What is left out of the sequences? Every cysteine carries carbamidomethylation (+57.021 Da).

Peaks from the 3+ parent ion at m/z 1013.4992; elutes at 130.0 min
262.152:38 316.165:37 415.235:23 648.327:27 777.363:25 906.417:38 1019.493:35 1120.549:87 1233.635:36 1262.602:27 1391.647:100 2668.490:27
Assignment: SDVADFVGRDTVEPFAVLTLEESVAESR
Confidence in the match: probable
Formula: C132H208N34O48 | Mass error: -4.0 ppm | Intensity explained: 90% | Precursor neutral mass: 3037.476 Da
Assigned peaks: 262.152 is y2 | 316.165 is int PFA | 415.235 is int PFAV | 648.327 is y6 | 906.417 is y8 | 1019.493 is y9 | 1120.549 is y10 | 1233.635 is y11 | 1262.602 is b12 | 1391.647 is b13

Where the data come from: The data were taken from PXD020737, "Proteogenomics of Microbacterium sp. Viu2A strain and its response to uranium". This sample is of Microbacterium sp. origin. Conditions of this sample: strain: Viu2A. Enzyme: trypsin. What were the spectra measured on? Q Exactive HF.